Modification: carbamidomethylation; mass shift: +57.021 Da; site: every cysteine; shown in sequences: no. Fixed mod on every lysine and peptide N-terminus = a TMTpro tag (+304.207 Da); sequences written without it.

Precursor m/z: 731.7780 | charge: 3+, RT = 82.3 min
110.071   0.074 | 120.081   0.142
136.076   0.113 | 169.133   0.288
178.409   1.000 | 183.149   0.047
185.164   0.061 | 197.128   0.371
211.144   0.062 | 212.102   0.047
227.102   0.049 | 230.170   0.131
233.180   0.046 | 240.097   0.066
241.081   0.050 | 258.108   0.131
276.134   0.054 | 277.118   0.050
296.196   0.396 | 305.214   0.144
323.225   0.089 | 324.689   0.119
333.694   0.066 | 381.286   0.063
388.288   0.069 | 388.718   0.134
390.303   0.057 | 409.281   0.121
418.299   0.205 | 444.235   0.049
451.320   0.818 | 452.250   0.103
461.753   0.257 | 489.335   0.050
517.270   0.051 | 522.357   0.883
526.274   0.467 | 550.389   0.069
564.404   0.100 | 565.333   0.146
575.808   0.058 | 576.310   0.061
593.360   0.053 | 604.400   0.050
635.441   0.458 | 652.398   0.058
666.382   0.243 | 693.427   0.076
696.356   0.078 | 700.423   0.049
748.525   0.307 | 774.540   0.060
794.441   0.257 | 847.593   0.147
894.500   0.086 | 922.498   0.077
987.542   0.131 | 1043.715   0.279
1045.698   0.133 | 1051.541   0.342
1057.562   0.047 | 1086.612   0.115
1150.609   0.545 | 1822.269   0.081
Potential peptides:
1. M(+15.99)LTQQEVPVVILAK (confidence 99%)
Mods: oxidation on M1; Molecular formula: C87[13C]14H175N19[15N]4O27S; Monoisotopic mass: 2192.3100 Da; Precursor error: +1.0 ppm; Matched intensity: 59%; Source protein: Leucine--tRNA ligase, mitochondrial (LARS2, Q15031); Position in protein: 350-363; Neutral mass: 2192.312 Da; Peptide ends: one end was not made by the enzyme
Annotation: {"451.320": "y1", "522.357": "y2", "635.441": "y3", "748.525": "y4", "847.593": "y5", "1043.715": "y7", "452.250": "b1", "565.333": "b2", "666.382": "b3", "794.441": "b4", "922.498": "b5", "1051.541": "b6", "1150.609": "b7", "987.542": "b6-CH4SO", "1086.612": "b7-CH4SO", "894.500": "a5", "169.133": "int VP-CO", "197.128": "int VP", "240.097": "int QE-H2O", "258.108": "int QE", "296.196": "int VPV", "409.281": "int PVVI", "305.214": "intact tag"}

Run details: The sample was sourced from Homo sapiens. Conditions of this sample: strain: HCT116; material: cell lysate; extract: soluble fraction after 48-58 °C heat gradient; multiplexed treatments: water control, O-acetyl-ADP-ribose, ADP-ribose, nicotinamide, NAD, AMP (1 mM each). Peptides were produced with trypsin as the protease. Spectra were recorded on Orbitrap Fusion Lumos using HCD fragmentation.